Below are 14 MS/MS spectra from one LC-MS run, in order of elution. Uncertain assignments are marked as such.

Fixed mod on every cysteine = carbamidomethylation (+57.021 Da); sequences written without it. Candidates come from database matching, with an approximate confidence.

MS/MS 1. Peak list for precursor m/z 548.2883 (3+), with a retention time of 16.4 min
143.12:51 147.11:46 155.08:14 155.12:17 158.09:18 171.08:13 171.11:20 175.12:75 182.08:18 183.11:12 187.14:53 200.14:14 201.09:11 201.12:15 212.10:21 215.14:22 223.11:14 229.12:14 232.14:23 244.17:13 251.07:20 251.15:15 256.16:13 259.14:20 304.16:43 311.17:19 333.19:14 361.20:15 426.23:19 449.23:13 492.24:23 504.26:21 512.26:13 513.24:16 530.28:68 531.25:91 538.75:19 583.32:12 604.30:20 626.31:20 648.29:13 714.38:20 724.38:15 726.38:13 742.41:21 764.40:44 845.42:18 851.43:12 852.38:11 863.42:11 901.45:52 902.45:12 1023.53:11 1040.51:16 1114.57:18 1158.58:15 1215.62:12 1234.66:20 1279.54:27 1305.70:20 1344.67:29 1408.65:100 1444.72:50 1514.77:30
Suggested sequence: KAVETAAAHGSKPNVY (very strong, 99%)
Matched peaks: 182.08 is y1; 183.11 is b2-NH3; 200.14 is b2; 492.24 is y4; 512.26 is b11^2; 583.32 is b6-NH3; 742.41 is b8; 764.40 is y7; 901.45 is y8; 1023.53 is b11; 1114.57 is y11; 1215.62 is y12; 1344.67 is y13; 1514.77 is y15

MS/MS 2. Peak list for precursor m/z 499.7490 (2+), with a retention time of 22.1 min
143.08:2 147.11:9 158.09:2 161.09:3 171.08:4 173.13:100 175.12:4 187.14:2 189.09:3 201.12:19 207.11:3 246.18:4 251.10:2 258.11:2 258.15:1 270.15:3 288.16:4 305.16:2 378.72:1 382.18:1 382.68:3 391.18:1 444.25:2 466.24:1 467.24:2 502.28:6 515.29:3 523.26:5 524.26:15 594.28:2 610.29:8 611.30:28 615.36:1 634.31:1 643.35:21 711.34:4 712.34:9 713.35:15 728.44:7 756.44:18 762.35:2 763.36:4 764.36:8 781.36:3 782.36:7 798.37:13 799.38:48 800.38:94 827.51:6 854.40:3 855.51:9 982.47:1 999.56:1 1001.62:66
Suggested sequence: SISTSGGSFR (strong, 90%)
Matched peaks: 158.09 is y1-NH3; 173.13 is a2; 175.12 is y1; 201.12 is b2; 270.15 is b3-H2O; 288.16 is b3; 305.16 is y2-NH3; 466.24 is y4; 523.26 is y5; 610.29 is y6; 711.34 is y7; 798.37 is y8

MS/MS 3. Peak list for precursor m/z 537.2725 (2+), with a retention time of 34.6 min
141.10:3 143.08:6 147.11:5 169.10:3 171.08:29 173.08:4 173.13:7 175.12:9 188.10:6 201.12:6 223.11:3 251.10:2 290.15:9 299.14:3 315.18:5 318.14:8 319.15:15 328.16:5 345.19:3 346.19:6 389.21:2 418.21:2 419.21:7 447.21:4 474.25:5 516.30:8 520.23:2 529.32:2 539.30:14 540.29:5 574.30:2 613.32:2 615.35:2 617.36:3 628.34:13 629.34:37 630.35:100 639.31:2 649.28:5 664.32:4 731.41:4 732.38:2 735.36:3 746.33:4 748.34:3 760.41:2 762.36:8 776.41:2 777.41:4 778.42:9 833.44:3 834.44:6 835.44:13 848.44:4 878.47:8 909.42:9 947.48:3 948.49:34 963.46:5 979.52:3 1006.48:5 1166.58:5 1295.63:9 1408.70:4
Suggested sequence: AAAGGGGGGAAAAGR picked at isotope +2 (very weak, 30%)
Matched peaks: 143.08 is b2; 175.12 is y1; 328.16 is b5; 516.30 is y6

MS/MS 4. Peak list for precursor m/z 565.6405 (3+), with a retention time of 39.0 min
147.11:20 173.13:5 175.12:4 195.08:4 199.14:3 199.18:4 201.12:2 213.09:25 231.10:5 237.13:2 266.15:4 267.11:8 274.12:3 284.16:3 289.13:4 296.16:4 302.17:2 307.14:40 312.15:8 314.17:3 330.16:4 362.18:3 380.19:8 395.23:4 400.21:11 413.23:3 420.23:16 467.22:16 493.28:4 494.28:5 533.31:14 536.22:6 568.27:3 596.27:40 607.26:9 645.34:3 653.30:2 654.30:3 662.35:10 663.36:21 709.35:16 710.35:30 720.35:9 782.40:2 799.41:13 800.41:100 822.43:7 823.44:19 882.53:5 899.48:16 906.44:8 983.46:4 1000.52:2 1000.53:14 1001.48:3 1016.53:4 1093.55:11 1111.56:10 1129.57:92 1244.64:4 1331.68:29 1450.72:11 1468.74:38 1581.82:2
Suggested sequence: LLHSLDQAK(me)EELER (very weak, 30%)
Matched peaks: 175.12 is y1; 199.18 is a2; 782.40 is y13-H2O^2; 800.41 is y6-NH3; 1016.53 is y8; 1244.64 is y10; 1331.68 is y11; 1450.72 is y12-H2O; 1468.74 is y12; 1581.82 is y13

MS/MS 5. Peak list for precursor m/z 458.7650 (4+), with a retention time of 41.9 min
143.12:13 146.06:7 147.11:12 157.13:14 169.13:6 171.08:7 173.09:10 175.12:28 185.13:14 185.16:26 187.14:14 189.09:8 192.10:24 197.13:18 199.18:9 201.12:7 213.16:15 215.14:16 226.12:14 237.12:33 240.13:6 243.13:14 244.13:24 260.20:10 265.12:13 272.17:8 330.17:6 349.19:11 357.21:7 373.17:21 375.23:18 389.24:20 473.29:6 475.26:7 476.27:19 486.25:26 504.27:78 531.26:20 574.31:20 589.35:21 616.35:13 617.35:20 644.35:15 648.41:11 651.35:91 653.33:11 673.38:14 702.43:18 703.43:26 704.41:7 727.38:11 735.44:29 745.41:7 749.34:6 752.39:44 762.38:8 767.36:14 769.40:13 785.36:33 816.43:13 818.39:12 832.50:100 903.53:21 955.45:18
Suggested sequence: MQK(me)EITALAPSIM(ox)KIK (moderate, 75%); MQKE(me)ITALAPSIM(ox)KIK (very weak, 10%)
Positional isomers that this scan does not fully resolve.
Matched peaks (top candidate): 147.11 is y1; 260.20 is y2; 357.21 is TALA internal; 531.26 is b4; 616.35 is a5; 644.35 is b5; 648.41 is y5; 727.38 is b6-H2O; 735.44 is y6; 816.43 is b7; 832.50 is y7; 903.53 is y8

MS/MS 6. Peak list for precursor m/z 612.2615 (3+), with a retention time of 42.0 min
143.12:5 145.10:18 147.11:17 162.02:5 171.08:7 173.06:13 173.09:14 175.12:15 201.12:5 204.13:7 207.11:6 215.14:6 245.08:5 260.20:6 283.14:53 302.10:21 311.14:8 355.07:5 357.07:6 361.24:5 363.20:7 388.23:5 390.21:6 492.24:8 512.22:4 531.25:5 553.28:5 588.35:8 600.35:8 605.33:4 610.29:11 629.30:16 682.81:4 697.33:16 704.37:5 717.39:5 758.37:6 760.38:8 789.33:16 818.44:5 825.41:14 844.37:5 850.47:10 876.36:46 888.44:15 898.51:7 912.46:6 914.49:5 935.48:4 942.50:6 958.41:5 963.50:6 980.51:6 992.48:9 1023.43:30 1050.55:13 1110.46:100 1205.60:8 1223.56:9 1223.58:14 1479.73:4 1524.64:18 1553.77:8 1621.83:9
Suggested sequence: FYGDEISFSCHETSR (very strong, 99%)
Matched peaks: 173.06 is GD internal; 175.12 is y1; 201.12 is IS internal; 245.08 is DE internal; 283.14 is a2; 302.10 is GDE internal; 311.14 is b2; 363.20 is y3; 492.24 is y4; 512.22 is y8^2; 629.30 is y5; 789.33 is y6; 876.36 is y7; 1023.43 is y8; 1110.46 is y9; 1223.56 is y10; 1524.64 is y13

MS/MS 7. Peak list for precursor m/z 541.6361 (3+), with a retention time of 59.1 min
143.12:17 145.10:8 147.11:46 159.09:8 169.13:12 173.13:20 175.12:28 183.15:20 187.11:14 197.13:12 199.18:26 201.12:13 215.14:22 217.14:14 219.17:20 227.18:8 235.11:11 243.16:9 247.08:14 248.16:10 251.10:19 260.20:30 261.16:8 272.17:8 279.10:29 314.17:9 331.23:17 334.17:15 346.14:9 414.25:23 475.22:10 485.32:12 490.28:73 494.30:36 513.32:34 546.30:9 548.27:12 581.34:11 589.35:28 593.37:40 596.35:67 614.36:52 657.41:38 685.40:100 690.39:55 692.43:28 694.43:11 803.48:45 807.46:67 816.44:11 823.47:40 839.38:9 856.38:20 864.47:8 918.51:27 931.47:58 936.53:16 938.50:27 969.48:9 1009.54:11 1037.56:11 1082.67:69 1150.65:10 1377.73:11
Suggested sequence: RK(fo)TVTAMDVVYALK (strong, 90%)
Matched peaks: 147.11 is y1; 173.13 is TV-CO internal; 201.12 is TV internal; 235.11 is YA internal; 247.08 is MD internal; 260.20 is y2; 314.17 is DVV internal; 331.23 is y3; 334.17 is VYA internal; 346.14 is MDV internal; 414.25 is b3; 485.32 is a4; 494.30 is y4; 513.32 is b4; 593.37 is y5; 596.35 is b5-H2O; 614.36 is b5; 657.41 is a6; 685.40 is b6; 692.43 is y6; 807.46 is y7; 816.44 is b7; 931.47 is b8; 938.50 is y8; 1009.54 is y9

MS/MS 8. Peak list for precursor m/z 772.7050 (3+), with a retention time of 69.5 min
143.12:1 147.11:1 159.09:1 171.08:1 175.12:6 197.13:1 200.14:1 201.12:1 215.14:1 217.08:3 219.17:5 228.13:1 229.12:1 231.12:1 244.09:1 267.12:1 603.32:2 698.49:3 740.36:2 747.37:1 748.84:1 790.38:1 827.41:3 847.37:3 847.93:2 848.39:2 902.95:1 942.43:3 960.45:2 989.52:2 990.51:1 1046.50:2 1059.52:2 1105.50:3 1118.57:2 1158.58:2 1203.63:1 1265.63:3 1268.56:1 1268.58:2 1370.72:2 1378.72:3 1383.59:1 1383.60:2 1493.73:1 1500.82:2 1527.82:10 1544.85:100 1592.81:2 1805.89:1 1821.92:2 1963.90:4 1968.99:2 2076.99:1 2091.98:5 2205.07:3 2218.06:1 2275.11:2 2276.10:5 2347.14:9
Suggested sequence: TDMFQTVDLFEGK(me)DMAAVQR (weak, 40%)
Matched peaks: 175.12 is y1; 217.08 is b2; 747.37 is y13^2; 790.38 is y7; 902.95 is y16-NH3^2; 989.52 is y9; 1118.57 is y10; 1265.63 is y11; 1378.72 is y12; 1493.73 is y13; 1592.81 is y14; 1821.92 is y16; 1968.99 is y17

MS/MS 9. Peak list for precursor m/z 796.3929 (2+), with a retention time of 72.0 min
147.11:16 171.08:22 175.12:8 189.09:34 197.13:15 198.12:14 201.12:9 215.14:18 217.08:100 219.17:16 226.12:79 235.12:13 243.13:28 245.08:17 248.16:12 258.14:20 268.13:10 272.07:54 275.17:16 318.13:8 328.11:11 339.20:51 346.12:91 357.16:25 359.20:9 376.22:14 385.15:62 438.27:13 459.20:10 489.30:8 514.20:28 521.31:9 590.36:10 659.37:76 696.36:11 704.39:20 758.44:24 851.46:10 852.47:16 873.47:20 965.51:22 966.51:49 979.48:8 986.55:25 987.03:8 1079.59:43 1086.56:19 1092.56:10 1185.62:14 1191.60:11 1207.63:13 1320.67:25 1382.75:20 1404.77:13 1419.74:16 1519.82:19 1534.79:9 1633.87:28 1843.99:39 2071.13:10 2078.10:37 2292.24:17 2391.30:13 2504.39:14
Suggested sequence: CQ(-nh3)LEINFNTLQTK (moderate, 75%)
Matched peaks: 147.11 is y1; 248.16 is y2; 272.07 is b2; 357.16 is a3; 359.20 is y3-NH3; 376.22 is y3; 385.15 is b3; 489.30 is y4; 514.20 is b4; 704.39 is y6; 851.46 is y7; 965.51 is y8; 1207.63 is y10

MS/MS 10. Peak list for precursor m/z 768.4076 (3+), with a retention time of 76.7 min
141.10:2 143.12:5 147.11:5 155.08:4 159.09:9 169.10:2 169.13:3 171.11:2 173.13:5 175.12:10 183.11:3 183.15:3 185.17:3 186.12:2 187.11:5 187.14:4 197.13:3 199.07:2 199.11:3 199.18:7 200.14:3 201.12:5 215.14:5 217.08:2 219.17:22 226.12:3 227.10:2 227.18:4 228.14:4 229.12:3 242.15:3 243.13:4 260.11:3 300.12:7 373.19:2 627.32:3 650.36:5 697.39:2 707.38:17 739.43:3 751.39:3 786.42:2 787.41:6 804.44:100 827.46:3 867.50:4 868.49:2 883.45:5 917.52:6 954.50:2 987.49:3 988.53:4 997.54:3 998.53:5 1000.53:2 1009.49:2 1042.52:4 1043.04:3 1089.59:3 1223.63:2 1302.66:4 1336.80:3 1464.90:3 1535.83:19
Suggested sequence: IIGLDQVAGMSETALPGAFK(fo)TR (strong, 90%)
Matched peaks: 143.12 is IG-CO internal; 155.08 is PG internal; 171.11 is IG internal; 175.12 is y1; 199.07 is SE-H2O internal; 199.18 is a2; 200.14 is QV-CO internal; 201.12 is LD-CO internal; 217.08 is SE internal; 226.12 is PGA internal; 227.18 is b2; 228.14 is QV internal; 229.12 is LD internal; 260.11 is AGM internal; 373.19 is PGAF internal; 650.36 is y5; 707.38 is y6; 739.43 is b7; 786.42 is y7-H2O; 787.41 is y7-NH3; 804.44 is y7; 867.50 is b9; 917.52 is y8; 998.53 is b10; 1089.59 is y10

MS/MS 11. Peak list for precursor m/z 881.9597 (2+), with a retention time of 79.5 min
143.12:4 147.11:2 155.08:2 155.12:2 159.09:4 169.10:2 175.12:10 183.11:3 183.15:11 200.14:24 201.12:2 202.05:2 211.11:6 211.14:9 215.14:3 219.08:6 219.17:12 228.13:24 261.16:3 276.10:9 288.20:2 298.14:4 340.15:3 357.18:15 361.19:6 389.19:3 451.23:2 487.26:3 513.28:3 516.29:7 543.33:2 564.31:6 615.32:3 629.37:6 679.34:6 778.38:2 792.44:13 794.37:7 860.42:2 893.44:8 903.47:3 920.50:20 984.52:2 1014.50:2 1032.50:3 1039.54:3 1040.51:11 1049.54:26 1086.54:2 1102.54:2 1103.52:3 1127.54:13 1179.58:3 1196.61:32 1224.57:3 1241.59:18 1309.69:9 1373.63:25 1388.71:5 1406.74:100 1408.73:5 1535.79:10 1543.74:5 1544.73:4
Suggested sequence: NLEPLFEQYINNLR (very strong, 99%)
Matched peaks: 175.12 is y1; 183.15 is PL-CO internal; 200.14 is a2; 211.11 is b2-NH3; 211.14 is PL internal; 228.13 is b2; 288.20 is y2; 340.15 is b3-NH3; 357.18 is b3; 487.26 is EPLF internal; 516.29 is y4; 615.32 is PLFEQ internal; 629.37 is y5; 778.38 is PLFEQY internal; 792.44 is y6; 903.47 is y7-NH3; 920.50 is y7; 1032.50 is y8-NH3; 1049.54 is y8; 1179.58 is y9-NH3; 1196.61 is y9; 1309.69 is y10; 1406.74 is y11; 1535.79 is y12

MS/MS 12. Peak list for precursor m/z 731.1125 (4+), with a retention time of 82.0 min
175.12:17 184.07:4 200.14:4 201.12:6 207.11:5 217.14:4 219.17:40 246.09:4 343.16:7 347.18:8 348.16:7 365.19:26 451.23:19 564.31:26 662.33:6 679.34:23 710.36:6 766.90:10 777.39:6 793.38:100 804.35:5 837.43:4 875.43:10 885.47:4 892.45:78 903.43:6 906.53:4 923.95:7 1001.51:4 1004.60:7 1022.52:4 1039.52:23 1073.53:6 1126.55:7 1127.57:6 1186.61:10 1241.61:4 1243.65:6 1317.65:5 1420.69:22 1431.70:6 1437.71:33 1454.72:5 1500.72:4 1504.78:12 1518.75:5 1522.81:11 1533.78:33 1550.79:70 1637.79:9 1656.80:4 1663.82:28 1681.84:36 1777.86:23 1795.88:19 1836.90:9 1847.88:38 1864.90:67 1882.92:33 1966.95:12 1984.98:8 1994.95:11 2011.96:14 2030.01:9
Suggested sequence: QVHPDTGISSK(me2)AMGIMNSFVNDIFER (very weak, 35%)
Matched peaks: 175.12 is y1; 200.14 is a2; 201.12 is IS internal; 246.09 is MN internal; 343.16 is NDI internal; 347.18 is b3-H2O; 348.16 is b3-NH3; 365.19 is b3; 451.23 is y3; 564.31 is y4; 679.34 is y5; 710.36 is b20^3; 766.90 is b15-H2O^2; 793.38 is y6; 875.43 is y7-NH3; 892.45 is y7; 1039.52 is y8; 1126.55 is y9; 1420.69 is b14-NH3; 1437.71 is b14; 1522.81 is a15; 1533.78 is b15-NH3; 1550.79 is b15; 1663.82 is b16-H2O; 1681.84 is b16; 1777.86 is b17-H2O; 1795.88 is b17; 1864.90 is b18-H2O; 1882.92 is b18; 2011.96 is b19-H2O

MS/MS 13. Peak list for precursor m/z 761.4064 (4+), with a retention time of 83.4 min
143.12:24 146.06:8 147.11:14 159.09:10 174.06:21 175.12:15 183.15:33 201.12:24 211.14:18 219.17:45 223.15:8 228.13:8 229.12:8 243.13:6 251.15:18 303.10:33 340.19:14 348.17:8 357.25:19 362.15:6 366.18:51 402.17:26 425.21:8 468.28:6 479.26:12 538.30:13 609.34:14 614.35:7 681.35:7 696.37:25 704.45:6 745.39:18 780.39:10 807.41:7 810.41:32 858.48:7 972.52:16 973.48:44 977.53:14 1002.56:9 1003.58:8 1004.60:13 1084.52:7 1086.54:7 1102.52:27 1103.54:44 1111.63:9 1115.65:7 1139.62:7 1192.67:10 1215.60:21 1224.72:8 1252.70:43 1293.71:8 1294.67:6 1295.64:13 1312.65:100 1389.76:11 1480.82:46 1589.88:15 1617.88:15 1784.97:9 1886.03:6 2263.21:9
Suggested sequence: DLHLSDVFLK(me)ALNHLPLEYNSALYSR (moderate, 80%)
Matched peaks: 175.12 is y1; 183.15 is LP-CO internal; 201.12 is a2; 211.14 is LP internal; 223.15 is LH-CO internal; 228.13 is LN internal; 229.12 is b2; 243.13 is LE internal; 251.15 is LH internal; 340.19 is PLE internal; 348.17 is b3-H2O; 366.18 is b3; 425.21 is y3; 479.26 is b4; 538.30 is y4; 609.34 is y5; 696.37 is y6; 780.39 is b7; 810.41 is y7; 973.48 is y8; 1084.52 is y9-H2O; 1102.52 is y9; 1215.60 is y10; 1295.64 is y11-NH3; 1312.65 is y11; 1480.82 is b13; 1589.88 is a14; 1617.88 is b14; 2263.21 is y19

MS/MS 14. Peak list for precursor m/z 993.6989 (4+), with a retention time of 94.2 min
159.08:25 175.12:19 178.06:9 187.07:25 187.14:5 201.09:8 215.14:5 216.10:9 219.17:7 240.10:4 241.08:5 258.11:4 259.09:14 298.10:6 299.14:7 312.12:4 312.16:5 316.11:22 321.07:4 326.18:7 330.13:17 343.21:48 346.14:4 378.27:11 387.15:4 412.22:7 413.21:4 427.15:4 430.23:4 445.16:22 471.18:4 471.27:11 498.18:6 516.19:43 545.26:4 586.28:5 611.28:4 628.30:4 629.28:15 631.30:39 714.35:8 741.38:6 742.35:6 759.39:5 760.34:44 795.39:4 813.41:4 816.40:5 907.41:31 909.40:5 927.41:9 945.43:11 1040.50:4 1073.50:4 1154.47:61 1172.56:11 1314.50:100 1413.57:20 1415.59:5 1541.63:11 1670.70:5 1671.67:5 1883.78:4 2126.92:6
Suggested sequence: DAEEAISQTIDTIVDMIKN(deam)NVEQVCCSFECQPAR (weak, 60%); DAEEAISQTIDTIVDMIKNN(deam)VEQVCCSFECQPAR (very weak, 20%); DAEEAISQTIDTIVDMIKNNVEQ(deam)VCCSFECQPAR (very weak, 5%)
Positional isomers that this scan does not fully resolve.
Matched peaks (top candidate): 159.08 is a2; 175.12 is y1; 187.07 is b2; 187.14 is TI-CO internal; 201.09 is AE internal; 215.14 is TI internal; 216.10 is SQ internal; 240.10 is EQ-H2O internal; 241.08 is EE-H2O internal; 258.11 is EQ internal; 259.09 is EE internal; 298.10 is b3-H2O; 316.11 is b3; 321.07 is CC internal; 326.18 is y3-NH3; 343.21 is y3; 346.14 is VDM internal; 427.15 is b4-H2O; 430.23 is ISQT internal; 445.16 is b4; 471.27 is y4; 498.18 is b5-H2O; 516.19 is b5; 629.28 is b6; 631.30 is y5; 760.34 is y6; 907.41 is y7; 927.41 is b9-H2O; 1040.50 is b10-H2O; 1154.47 is y9; 1314.50 is y10; 1413.57 is y11; 1541.63 is y12; 1883.78 is y15; 2126.92 is y17

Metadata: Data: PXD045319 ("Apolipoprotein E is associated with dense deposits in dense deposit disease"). Source species: Homo sapiens. Recorded for this sample: material: laser-microdissected glomeruli (FFPE kidney biopsy); clinical group: dense deposit disease. The peptides come from proteins digested with trypsin.